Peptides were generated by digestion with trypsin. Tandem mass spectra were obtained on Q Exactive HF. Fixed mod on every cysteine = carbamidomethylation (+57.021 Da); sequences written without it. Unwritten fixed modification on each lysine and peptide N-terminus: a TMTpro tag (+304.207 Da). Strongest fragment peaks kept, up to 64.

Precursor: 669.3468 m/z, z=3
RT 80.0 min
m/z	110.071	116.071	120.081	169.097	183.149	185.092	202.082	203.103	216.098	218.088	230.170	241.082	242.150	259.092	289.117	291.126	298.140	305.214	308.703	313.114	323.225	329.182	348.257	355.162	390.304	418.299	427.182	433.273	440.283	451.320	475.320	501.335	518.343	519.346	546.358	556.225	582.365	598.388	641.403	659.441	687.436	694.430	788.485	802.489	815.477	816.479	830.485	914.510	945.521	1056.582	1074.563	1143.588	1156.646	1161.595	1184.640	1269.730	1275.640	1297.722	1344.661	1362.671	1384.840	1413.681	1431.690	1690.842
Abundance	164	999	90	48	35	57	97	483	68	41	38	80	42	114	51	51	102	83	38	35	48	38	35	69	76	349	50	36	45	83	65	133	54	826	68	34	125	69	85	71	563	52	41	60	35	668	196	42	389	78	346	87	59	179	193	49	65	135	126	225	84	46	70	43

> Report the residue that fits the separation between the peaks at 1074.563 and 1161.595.
The gap equals 87.032 and corresponds to serine (S), which has a residue mass of 87.032.

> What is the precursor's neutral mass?
The m/z less the proton mass (1.00728), all multiplied by 3, is 2005.019 Da.

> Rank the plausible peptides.
LTPAEEESNSSQLLSP (prob. 0.99)

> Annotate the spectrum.
y1 (116.071), y2 (203.103), b1 (418.299), b2 (519.346), b4 (687.436), b5 (816.479), b6 (945.521), b7 (1074.563), b8 (1161.595), b9 (1275.640), b10 (1362.671), b13 (1690.842), y2-H2O (185.092), b2-H2O (501.335), b3-H2O (598.388), b8-H2O (1143.588), b10-H2O (1344.661), b11-H2O (1431.690), a1 (390.304), a4 (659.441), a5 (788.485), internal PA (169.097), internal SN (202.082), internal SQ (216.098), internal EE-H2O (241.082), internal QL (242.150), internal EE (259.092), internal PAE (298.140), internal SQL (329.182), internal PAEE (427.182), internal PAEEE (556.225), cleaved tag (305.214)

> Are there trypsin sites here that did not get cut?
Zero.

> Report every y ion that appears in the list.
y1 and y2.